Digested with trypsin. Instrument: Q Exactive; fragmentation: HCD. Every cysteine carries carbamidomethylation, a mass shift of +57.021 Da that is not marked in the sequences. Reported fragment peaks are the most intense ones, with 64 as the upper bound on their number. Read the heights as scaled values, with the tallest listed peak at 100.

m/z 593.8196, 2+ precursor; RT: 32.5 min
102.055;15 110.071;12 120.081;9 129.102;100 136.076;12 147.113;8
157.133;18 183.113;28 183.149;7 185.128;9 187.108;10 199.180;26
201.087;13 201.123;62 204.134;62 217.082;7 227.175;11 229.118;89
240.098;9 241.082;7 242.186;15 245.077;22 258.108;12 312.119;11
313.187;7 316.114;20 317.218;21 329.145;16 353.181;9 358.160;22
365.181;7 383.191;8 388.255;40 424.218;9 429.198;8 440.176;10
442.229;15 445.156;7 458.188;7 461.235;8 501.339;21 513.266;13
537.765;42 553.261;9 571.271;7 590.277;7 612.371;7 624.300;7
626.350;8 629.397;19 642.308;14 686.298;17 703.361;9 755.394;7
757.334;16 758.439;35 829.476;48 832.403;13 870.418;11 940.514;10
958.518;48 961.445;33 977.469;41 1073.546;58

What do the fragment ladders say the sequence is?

The precursor sits at m/z 593.8196 with charge 2+, so the neutral mass is 1185.625 Da.

The y ladder begins at 19.018 (water plus a proton) and is read from the C-terminus:
y1 147.113: +128.095 = K
y2 204.134: +57.021 = G
y 629.397: +425.263 = an unassigned stretch
y 758.439: +129.042 = E
y 829.476: +71.037 = A
y 958.518: +129.042 = E
y 1073.546: +115.028 = D
How far from the last y ion to MH+? 113.09 = L/I

b ions: N-terminus first, starting mass one proton (1.007):
b2 229.118: +228.111 = tentatively D + L/I, or E + V, or M + P, order unknown
b3 358.160: +129.042 = E
b4 429.198: +71.038 = A

Sequence with mass gaps: LDEAE[gap 425.263]GK. Read L as L or I.

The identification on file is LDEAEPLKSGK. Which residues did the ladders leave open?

425.263 Da is PLKS, whose residues add up to 425.264.
Total: 1185.624 Da calculated, 1185.625 Da from the precursor.

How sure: high
Ion assignments: imm. E (102.055), y1-H2O (129.102), y1 (147.113), y2-NH3 (187.108), a2 (201.123), y2 (204.134), b2 (229.118), internal DEA (316.114), b3 (358.160), b4 (429.198), internal DEAE (445.156), y6-NH3 (612.371), y6 (629.397), y7 (758.439), y8 (829.476), y9-H2O (940.514), y9 (958.518), y10 (1073.546)